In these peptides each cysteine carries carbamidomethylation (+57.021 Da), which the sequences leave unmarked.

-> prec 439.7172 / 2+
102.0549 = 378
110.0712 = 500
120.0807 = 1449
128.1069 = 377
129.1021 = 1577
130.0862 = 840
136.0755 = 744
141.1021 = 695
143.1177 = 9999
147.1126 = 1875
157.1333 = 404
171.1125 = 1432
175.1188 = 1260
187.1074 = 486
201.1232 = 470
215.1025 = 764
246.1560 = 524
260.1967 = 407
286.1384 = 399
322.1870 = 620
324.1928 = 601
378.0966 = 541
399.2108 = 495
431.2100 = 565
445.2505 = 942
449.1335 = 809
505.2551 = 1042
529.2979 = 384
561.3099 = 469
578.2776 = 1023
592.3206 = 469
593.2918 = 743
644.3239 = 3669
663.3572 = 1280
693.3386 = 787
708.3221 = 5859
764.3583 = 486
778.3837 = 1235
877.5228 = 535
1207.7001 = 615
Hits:
1. GIDDM[Oxidation]ALK	95%
Molecular formula: C36H63N9O14S; Calculated monoisotopic mass: 877.4215 Da; Mass error: -1.9 ppm; Backbone bonds with an ion: 4 of 7
Identified fragments:
mz,ion
129.10,y1-H2O
130.09,y1-NH3
143.12,a2
147.11,y1
171.11,b2
260.20,y2
286.14,b3
378.10,internal-DDM[Oxidation]
449.13,internal-DDM[Oxidation]A
529.30,y5-CH4SO
593.29,y5
644.32,y6-CH4SO
708.32,y6

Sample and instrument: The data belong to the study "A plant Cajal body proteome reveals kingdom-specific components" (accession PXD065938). Taxon: Nicotiana benthamiana. Sample details: material: leaf nuclear fractions and isolated Cajal bodies; extract: fluorescence-activated sorted nuclei and particles, crosslink reversed; method: label-free, Orbitrap Exploris 480, top20 HCD; pooled peak list. Digest: trypsin. Where isotope peaks gave a fragment's charge, it was converted to its singly charged m/z.